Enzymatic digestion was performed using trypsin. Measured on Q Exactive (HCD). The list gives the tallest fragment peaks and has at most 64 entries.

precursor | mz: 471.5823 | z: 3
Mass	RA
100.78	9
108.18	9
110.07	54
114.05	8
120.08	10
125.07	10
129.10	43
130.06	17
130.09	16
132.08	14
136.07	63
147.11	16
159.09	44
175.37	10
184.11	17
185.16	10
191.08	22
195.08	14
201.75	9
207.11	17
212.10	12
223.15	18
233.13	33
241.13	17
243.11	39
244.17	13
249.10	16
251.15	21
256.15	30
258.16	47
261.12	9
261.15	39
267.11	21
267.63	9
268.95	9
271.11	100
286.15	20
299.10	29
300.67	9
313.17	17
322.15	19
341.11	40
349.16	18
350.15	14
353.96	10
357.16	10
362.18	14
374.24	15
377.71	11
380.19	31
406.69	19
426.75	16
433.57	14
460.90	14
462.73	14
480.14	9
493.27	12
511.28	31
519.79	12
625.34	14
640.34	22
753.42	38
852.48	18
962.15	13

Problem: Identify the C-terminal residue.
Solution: Lysine, written K.

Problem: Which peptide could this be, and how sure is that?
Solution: NPYWVLEHINK (confidence 99%)

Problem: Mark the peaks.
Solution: 147.11 (y1 +K); 261.15 (y2 +N); 374.24 (y3 +I); 256.15 (y4++ +H); 640.34 (y5 +E); 753.42 (y6 +L); 852.48 (y7 +V); 426.75 (y7++); 519.79 (y8++ +W); 433.57 (y10+++ +PY); 212.10 (b2 +NP); 129.10 (y1-H2O); 130.09 (y1-NH3); 511.28 (y8-NH3++); 195.08 (b2-NH3); 357.16 (b3-H2O); 184.11 (a2); 362.18 (int(LEH-H2O)); 380.19 (int(LEH)); 493.27 (int(LEHI)); 110.07 (immonium H); 136.07 (immonium Y); 159.09 (immonium W)